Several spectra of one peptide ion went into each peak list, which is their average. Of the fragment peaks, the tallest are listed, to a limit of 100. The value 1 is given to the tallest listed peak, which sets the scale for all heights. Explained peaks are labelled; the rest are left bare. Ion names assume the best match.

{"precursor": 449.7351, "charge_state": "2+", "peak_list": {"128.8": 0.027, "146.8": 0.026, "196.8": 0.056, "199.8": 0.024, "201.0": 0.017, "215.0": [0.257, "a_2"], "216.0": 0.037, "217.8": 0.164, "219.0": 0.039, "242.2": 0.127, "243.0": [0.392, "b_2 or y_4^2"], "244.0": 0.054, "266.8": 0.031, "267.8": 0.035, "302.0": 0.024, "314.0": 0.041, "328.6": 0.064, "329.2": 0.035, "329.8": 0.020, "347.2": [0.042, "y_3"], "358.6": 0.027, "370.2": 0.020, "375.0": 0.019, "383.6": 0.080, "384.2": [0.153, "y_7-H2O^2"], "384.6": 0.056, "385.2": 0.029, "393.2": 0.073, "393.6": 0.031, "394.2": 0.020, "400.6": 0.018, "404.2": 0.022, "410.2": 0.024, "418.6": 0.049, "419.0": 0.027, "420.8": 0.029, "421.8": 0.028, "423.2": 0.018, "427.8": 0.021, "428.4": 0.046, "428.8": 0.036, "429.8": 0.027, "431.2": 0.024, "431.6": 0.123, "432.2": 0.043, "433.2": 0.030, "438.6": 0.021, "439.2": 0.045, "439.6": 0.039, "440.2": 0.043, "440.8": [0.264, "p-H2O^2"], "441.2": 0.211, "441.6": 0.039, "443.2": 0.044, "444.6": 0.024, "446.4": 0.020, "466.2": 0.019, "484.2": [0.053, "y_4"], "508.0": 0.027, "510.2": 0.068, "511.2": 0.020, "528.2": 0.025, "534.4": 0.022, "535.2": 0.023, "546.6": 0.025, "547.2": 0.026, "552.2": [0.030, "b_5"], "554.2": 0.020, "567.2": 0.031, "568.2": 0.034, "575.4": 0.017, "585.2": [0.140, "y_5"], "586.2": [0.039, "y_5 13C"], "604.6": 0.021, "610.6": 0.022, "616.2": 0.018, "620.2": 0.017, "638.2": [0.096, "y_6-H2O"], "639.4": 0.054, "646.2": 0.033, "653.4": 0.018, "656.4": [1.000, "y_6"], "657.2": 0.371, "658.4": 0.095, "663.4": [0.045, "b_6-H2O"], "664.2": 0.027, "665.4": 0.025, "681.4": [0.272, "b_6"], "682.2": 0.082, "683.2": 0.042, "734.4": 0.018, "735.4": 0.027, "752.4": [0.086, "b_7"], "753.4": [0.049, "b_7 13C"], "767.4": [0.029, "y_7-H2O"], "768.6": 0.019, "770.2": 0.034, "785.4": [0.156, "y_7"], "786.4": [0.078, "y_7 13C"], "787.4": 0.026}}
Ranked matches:
- IEATHEAK | 99%
Molecular formula: C38H63N11O14; Order taken from the database: none

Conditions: Sample: Danio rerio. Precursor fragmentation: CID. Fragments were measured at unit resolution, so match them within 0.5 m/z.